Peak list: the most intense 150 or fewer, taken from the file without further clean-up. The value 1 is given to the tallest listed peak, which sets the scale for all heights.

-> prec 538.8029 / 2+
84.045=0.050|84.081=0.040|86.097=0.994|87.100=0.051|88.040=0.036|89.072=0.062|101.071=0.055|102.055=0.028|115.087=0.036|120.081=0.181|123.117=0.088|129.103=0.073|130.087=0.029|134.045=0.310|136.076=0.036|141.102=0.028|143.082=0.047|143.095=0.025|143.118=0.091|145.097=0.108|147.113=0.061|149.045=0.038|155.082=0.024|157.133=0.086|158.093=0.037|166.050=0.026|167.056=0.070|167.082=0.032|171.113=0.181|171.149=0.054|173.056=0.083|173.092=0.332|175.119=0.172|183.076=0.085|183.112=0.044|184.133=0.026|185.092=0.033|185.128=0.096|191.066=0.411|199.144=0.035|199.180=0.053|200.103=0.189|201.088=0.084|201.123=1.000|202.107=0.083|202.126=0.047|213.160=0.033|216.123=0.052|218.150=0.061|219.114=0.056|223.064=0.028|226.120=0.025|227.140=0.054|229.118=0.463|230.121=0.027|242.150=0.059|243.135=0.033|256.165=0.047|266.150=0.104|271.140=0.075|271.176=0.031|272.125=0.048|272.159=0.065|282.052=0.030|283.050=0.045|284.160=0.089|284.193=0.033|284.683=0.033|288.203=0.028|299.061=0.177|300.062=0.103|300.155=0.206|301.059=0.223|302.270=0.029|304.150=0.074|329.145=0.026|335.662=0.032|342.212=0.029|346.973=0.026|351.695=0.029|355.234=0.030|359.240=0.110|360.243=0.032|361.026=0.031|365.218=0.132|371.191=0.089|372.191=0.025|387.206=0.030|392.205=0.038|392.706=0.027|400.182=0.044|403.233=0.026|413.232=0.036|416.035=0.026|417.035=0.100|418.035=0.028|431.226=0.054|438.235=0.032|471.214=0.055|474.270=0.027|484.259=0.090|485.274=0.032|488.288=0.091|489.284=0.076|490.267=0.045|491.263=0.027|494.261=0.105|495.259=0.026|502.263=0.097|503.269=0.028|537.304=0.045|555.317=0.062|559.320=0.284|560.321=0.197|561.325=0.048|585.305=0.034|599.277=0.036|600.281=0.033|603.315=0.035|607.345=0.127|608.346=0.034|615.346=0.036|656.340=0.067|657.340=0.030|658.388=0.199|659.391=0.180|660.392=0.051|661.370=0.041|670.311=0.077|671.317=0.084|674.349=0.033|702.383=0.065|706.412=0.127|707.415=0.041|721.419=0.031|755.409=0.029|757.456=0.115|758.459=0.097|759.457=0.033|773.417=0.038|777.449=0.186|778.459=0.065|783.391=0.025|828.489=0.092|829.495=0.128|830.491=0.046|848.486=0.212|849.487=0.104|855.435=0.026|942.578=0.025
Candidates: {"DLAAVLEFAK": "near certain"}
Mods: none
Formula: C50H81N11O15
Calculated monoisotopic mass: 1075.5914 Da
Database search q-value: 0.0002
Protein: Bms1-type G domain-containing protein (Esi_0055_0027, D7G469)
Position in protein: 146-155
Protein's organism: Ectocarpus siliculosus
Measured neutral mass: 1075.591 Da
Annotated peaks:
84.05,E-H2O immonium
84.08,K-NH3 immonium
86.10,L/I immonium
87.10,L/I immonium isotope
88.04,a1
102.06,E immonium
120.08,F immonium
129.10,y1-H2O
130.09,y1-NH3
147.11,y1
201.12,a2
202.13,a2 isotope
218.15,y2
229.12,b2
230.12,b2 isotope
242.15,int AAV
256.17,int LAA
272.16,a3
300.16,b3
355.23,int LAAV
365.22,y3
371.19,b4
372.19,b4 isotope
494.26,y4
607.35,y5
608.35,y5 isotope
706.41,y6
707.42,y6 isotope
777.45,y7
778.46,y7 isotope
848.49,y8
849.49,y8 isotope

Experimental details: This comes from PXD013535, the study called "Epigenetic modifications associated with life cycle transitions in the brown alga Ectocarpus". The sample material stems from Ectocarpus siliculosus. Sample details: strain: Ec32; material: histones from isolated nuclei; extract: acid-extracted histones, SDS-PAGE gel band, protease digest. The digestion used trypsin. Precursors were fragmented using HCD; instrument: Q Exactive HF-X.